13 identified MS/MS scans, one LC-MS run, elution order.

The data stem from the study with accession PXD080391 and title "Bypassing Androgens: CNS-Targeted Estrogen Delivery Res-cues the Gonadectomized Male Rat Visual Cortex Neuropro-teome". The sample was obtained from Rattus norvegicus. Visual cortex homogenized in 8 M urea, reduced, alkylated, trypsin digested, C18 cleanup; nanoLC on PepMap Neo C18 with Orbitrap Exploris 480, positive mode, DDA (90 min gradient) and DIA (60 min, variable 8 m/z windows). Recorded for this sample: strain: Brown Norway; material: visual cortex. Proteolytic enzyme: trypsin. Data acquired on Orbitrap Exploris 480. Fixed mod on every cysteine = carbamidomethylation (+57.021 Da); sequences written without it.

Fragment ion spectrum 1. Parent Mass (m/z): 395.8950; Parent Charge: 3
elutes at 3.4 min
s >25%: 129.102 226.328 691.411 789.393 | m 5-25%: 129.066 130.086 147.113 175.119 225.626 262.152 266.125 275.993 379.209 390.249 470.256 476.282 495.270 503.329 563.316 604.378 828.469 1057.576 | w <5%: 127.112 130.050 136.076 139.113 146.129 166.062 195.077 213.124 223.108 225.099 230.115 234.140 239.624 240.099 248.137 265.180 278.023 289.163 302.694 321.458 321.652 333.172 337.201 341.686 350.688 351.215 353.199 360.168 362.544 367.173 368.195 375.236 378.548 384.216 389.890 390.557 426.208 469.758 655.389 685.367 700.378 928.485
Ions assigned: y1 +K = 147.113, y3 +SR = 390.249, y4 +L = 503.329, y5 +T = 604.378, y5++ = 302.694, y6 +S = 691.411, y7 +H = 828.469, y9 +TQ = 1057.576, y9+++ = 353.199, b4 = 495.270, b4++ = 248.137, y1-H2O = 129.102, y1-NH3 = 130.086, y6-H2O++ = 337.201, y8-H2O++ = 469.758, y8-NH3++ = 470.256, b2-NH3 = 213.124, b4-NH3++ = 239.624, b6-H2O++ = 333.172, precursor-H2O+++ = 389.890, int(TQH) = 367.173
Shortlist:
1. KTQHSTLSRK [almost certain, 99%]
Mass error: +0.5 ppm; Cleavages seen: 7 of 9; Order not fixed by the main ion series: T2-Q3, S8-R9

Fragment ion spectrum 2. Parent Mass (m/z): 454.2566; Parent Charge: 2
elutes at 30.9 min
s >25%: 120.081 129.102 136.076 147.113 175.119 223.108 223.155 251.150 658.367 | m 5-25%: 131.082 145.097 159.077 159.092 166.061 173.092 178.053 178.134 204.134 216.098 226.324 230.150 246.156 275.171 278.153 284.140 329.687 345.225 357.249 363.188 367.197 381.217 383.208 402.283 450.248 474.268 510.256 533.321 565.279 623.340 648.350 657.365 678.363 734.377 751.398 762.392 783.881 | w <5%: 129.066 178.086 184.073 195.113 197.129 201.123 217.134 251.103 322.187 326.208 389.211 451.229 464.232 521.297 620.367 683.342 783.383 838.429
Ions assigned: y1 +K = 147.113, y2 +M = 278.153, y3 +W = 464.232, y4 +T = 565.279, y5 +I = 678.363, b2 +TK = 230.150, y1-H2O = 129.102, b3-NH3 = 326.208, immonium W = 159.092
Shortlist:
1. TKITWMK [highly likely, 90%]
Mass error: -1.2 ppm; Cleavages seen: 5 of 6; Order not fixed by the main ion series: T1-K2

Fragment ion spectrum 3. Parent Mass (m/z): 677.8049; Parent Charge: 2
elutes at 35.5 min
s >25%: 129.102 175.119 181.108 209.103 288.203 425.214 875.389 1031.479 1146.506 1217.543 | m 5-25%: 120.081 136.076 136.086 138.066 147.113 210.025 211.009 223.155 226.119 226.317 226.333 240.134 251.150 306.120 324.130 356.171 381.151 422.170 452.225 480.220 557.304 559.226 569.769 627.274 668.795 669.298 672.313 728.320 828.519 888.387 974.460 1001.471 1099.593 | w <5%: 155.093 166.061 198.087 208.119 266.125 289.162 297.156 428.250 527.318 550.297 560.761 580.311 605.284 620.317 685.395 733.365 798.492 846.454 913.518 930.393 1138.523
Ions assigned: y1 +R = 175.119, y3 +YS = 425.214, y5 +SD = 627.274, y6 +T = 728.320, y7 +F = 875.389, y8 +V = 974.460, y9 +G = 1031.479, y10 +D = 1146.506, y11 +A = 1217.543, b2 +HA = 209.103, b3 +D = 324.130, b4 +G = 381.151, b5 +V = 480.220, b9 = 930.393, b3-H2O = 306.120, a2 = 181.108, a5 = 452.225, precursor-H2O++ = 668.795, precursor-NH3++ = 669.298, immonium F = 120.081, immonium Y = 136.076
Shortlist:
1. HADGVFTSDYSR [almost certain, 99%]
Mass error: +0.2 ppm; Cleavages seen: 9 of 11; Order not fixed by the main ion series: S8-D9, Y10-S11

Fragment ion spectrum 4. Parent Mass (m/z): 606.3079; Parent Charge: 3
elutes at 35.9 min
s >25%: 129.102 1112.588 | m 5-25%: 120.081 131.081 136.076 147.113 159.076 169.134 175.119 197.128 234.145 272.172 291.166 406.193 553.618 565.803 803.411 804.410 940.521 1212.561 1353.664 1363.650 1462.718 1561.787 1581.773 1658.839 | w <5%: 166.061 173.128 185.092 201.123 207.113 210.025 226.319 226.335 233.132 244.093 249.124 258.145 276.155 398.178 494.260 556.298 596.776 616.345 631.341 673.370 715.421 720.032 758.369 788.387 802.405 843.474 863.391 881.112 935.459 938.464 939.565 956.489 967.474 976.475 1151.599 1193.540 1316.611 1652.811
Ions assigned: y1 +K = 147.113, y2 +E = 276.155, y4 +FA = 494.260, y11 = 1363.650, y12 +V = 1462.718, y13 +V = 1561.787, y14 +P = 1658.839, y14+++ = 553.618, b2 +AS = 159.076, y1-H2O = 129.102, y2-H2O = 258.145, a2 = 131.081, immonium F = 120.081
Shortlist:
1. ASPVVEERPDKDFAEK [highly likely, 90%]
Mass error: +0.9 ppm; Cleavages seen: 7 of 15; Order not fixed by the main ion series: A1-S2, E6-D12, F13-A14

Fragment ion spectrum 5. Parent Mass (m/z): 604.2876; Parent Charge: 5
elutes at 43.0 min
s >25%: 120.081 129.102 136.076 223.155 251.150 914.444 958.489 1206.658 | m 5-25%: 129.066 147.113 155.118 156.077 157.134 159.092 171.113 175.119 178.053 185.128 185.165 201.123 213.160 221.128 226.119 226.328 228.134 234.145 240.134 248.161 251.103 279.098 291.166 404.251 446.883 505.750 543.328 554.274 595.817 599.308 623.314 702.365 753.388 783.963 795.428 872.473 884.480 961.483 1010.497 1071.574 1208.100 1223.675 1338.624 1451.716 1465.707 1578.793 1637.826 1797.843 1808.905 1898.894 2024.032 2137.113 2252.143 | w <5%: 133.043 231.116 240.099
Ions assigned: y1 +K = 147.113, y11 = 1338.624, y11+++ = 446.883, y12 +L = 1451.716, y14 +SV = 1637.826, y15 +C = 1797.843, y16 +T = 1898.894, y1-H2O = 129.102, b2-H2O = 240.134, b4-H2O = 554.274, immonium F = 120.081, immonium C(cam) = 133.043, immonium W = 159.092
Shortlist:
1. EKWQQGNTFTCSVLHEGLHNHHTEK [highly likely, 90%]
Mass error: +0.6 ppm; Cleavages seen: 6 of 24; Order not fixed by the main ion series: E1-F9, S12-V13, H15-E24
Further peaks fit a co-eluting peptide: YDLSGRPLNIKEDPDGENARR (4+, m/z 604.56): y1 = 175.119, b2 = 279.098, y6 = 702.365, y8 = 914.444, y18 = 2024.032, y19 = 2137.113, y20 = 2252.143

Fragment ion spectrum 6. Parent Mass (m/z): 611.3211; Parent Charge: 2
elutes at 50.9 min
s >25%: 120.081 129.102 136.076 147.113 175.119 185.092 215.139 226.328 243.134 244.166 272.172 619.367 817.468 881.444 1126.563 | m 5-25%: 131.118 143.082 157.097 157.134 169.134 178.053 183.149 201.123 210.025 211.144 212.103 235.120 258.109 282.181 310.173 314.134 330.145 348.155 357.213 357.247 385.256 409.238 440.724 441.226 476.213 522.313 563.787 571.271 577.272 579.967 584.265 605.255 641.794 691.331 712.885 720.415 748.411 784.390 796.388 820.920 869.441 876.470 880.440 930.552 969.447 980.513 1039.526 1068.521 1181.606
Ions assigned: y1 +K = 147.113, y2 +Y = 310.173, y8 = 880.440, y8++ = 440.724, b2 +IE = 243.134, y1-H2O = 129.102, a2 = 215.139, immonium Y = 136.076
Shortlist:
1. IEVPGSVTEYK [highly likely, 90%]
Mass error: -1.0 ppm; Cleavages seen: 4 of 10; Order not fixed by the main ion series: I1-E2, P4-E9

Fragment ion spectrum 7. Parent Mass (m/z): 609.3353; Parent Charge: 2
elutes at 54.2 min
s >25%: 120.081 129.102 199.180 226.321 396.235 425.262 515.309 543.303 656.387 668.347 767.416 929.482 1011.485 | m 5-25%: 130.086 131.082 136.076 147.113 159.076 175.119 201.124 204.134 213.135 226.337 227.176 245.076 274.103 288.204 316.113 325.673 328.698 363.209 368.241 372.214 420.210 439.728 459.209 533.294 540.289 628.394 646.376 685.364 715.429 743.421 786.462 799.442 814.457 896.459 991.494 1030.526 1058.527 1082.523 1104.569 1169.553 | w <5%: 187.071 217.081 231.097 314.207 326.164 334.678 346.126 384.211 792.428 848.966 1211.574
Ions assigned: y1 +K = 147.113, y2 +G = 204.134, y4 +SE = 420.210, y5 +I = 533.294, y6 +L = 646.376, y9 +SEE = 991.494, y10 +L = 1104.569, b2 +IL = 227.176, b3 +S = 314.207, y1-H2O = 129.102, y1-NH3 = 130.086, a2 = 199.180
Shortlist:
1. ILSEELISEGK [highly likely, 90%]
Mass error: +0.8 ppm; Cleavages seen: 8 of 10; Order not fixed by the main ion series: S8-E9

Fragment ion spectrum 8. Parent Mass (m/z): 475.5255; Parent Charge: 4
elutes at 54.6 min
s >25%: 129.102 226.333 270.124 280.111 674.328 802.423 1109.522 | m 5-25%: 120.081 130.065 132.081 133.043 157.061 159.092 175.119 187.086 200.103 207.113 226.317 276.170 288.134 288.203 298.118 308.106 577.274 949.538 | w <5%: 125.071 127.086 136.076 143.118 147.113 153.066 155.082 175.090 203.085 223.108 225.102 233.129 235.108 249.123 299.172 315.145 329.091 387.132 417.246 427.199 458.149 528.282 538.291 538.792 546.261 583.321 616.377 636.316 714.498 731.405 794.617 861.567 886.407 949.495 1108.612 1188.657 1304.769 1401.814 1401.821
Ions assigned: y1 +K = 147.113, y6 = 714.498, y7 +F = 861.567, y12 = 1304.769, y13 +P = 1401.821, b2 +AQ = 200.103, b3 +V = 299.172, y1-H2O = 129.102, immonium F = 120.081
Shortlist:
1. AQVAQPGGDTIFGKIIRK [highly likely, 90%]
Mass error: -0.5 ppm; Cleavages seen: 7 of 17; Order not fixed by the main ion series: A1-Q2, A4-Q5, G7-I11, G13-R17
Further peaks fit a co-eluting peptide: EWCFKPCEIR (3+, m/z 475.55): y1 = 175.119, y2 = 288.203, y3 = 417.246, y4 = 577.274, y5 = 674.328, y6 = 802.423, y7 = 949.495, y8 = 1109.522

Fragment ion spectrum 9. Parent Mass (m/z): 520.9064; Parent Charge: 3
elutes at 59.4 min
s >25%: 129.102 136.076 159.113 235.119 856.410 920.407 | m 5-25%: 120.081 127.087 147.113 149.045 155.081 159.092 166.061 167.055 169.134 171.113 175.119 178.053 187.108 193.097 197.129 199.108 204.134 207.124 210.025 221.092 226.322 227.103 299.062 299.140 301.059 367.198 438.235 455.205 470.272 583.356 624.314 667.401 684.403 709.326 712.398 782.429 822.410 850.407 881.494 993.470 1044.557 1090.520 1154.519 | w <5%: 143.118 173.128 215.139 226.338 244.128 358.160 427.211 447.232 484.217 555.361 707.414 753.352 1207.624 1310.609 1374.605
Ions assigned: y1 +R = 175.119, y6 = 920.407, y8 +PH = 1154.519, y10 +GY = 1374.605, b2 +SV = 187.108, b3 +G = 244.128, y6-CH4SO = 856.410, y7-CH4SO = 993.470, y8-CH4SO = 1090.520, y10-CH4SO = 1310.609, a2 = 159.113, int(GYPH) = 455.205, immonium Y = 136.076, immonium W = 159.092
Shortlist:
1. SVGYPHPEWM[Oxidation]WR [highly likely, 90%]
Mass error: -0.4 ppm; Cleavages seen: 5 of 11; Order not fixed by the main ion series: S1-V2, P5-H6, P7-W11

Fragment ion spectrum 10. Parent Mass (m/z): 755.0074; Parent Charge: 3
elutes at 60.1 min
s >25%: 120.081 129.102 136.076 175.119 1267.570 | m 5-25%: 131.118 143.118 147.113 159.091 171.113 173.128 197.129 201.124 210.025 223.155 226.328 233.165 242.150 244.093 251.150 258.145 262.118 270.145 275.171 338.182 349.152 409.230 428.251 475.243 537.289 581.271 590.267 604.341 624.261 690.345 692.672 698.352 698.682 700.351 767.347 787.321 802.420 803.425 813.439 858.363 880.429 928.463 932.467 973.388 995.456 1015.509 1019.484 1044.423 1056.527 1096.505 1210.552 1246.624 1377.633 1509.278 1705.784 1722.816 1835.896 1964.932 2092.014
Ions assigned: y1 +R = 175.119, y3 +PH = 409.230, y4 +Q = 537.289, y5 +Y = 700.351, y6 +L = 813.439, y7 +D = 928.463, y8 +Q = 1056.527, b2 +HL = 251.150, b5 +EED = 624.261, b6 +Y = 787.321, b7 +A = 858.363, b8 +D = 973.388, b9 +A = 1044.423, a2 = 223.155, immonium Y = 136.076
Shortlist:
1. HLEEDYADAYQDLYQPHR [almost certain, 99%]
Mass error: +1.1 ppm; Cleavages seen: 13 of 17; Order not fixed by the main ion series: H1-L2, E3-D5, P16-H17
Further peaks fit a co-eluting peptide: AVKELEEWYARQDEQLQK (3+, m/z 755.05): y1 = 147.113, b2 = 171.113, y2 = 275.171, b4 = 428.251, y13 = 1722.816, y14 = 1835.896, y15 = 1964.932

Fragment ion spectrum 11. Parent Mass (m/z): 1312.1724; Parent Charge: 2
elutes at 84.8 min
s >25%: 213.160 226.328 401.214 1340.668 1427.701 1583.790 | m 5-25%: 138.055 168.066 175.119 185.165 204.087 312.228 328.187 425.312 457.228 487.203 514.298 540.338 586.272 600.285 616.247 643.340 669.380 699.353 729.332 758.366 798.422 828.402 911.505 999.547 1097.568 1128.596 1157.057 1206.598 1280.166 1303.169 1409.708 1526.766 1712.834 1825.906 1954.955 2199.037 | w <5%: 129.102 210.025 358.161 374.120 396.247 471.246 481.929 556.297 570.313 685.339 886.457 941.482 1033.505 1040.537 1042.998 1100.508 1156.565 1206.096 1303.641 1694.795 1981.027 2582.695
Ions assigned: y1 +R = 175.119, y3 +PE = 401.214, y4 +L = 514.298, y5 +E = 643.340, y6 +D = 758.366, y7 +K = 886.457, y8 +L = 999.547, y9 +E = 1128.596, y11 +PD = 1340.668, y12 +S = 1427.701, y13 +V = 1526.766, y14 +G = 1583.790, y15 +E = 1712.834, y16 +L = 1825.906, y17 +E = 1954.955, y19 +DE = 2199.037, y20++ +L = 1156.565, y21++ +V = 1206.096, b2 +LV = 213.160, b3 +V = 312.228, b4 +L = 425.312, b5 +D = 540.338, b6 +E = 669.380, b7 +E = 798.422, b8 +L = 911.505, b9 +E = 1040.537, b10 +G = 1097.568, y12-H2O = 1409.708, y18-H2O++ = 1033.505, a2 = 185.165, precursor-H2O++ = 1303.169, precursor-NH3++ = 1303.641, int(VLD) = 328.187, int(LDE) = 358.161, int(DEE) = 374.120, int(VLDE) = 457.228, int(LDEE) = 487.203, y20++ iso1 = 1157.057, y21++ iso1 = 1206.598
Shortlist:
1. LVVLDEELEGVSPDELKDELPER [almost certain, 99%]
Mass error: +1.0 ppm; Cleavages seen: 19 of 22; Order not fixed by the main ion series: L1-V2, P13-D14, P21-E22

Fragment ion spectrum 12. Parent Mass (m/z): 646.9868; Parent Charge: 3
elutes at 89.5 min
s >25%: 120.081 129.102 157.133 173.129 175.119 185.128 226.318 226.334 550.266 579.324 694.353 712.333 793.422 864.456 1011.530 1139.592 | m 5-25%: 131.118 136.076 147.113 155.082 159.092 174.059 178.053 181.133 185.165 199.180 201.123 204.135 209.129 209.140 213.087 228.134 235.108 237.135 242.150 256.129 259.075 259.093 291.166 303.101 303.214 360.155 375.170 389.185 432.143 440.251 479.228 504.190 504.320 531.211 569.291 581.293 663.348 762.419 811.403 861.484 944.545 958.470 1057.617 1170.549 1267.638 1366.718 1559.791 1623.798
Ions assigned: y1 +K = 147.113, y5 = 581.293, y6 +M = 712.333, y7 +V = 811.403, y8 +F = 958.470, y10 +PD = 1170.549, b2 +SL = 201.123, y1-H2O = 129.102, a2 = 173.129, immonium F = 120.081
Shortlist:
1. SLPASLAEPDFVMTDFAK [highly likely, 90%]
Mass error: -3.0 ppm; Cleavages seen: 7 of 17; Order not fixed by the main ion series: S1-L2, P3-E8, P9-D10, T14-A17
Further peaks fit a co-eluting peptide: ALLQM[Oxidation]VQQFAVDFEKR (3+, m/z 647.01): y1 = 175.119, b2 = 185.128, y2 = 303.214, y4 = 579.324, y5 = 694.353, y6 = 793.422, y7 = 864.456, y8 = 1011.530, y9 = 1139.592, y10 = 1267.638, y11 = 1366.718

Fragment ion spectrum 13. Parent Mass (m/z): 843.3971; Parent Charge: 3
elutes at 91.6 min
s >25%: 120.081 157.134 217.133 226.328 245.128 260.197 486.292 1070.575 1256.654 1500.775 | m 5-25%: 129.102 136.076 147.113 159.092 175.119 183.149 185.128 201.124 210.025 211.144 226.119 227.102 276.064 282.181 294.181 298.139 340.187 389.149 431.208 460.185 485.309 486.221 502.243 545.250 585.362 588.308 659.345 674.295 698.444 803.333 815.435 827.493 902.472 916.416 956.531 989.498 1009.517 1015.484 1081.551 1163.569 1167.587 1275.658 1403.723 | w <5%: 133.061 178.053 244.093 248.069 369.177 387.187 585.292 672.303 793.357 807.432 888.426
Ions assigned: y1 +R = 175.119, y6 = 588.308, y7 +A = 659.345, y9 +GV = 815.435, y10 +S = 902.472, y11 +S = 989.498, y13 +SS = 1163.569, b2 +DC = 276.064, b3 +L = 389.149, b4 +A = 460.185, a2 = 248.069, immonium F = 120.081
Shortlist:
1. DCLAPSTLCSFLSSSSGVAGVGAER [highly likely, 90%]
Mass error: +0.5 ppm; Cleavages seen: 10 of 24; Order not fixed by the main ion series: D1-C2, P5-L12, G17-V18, G20-E24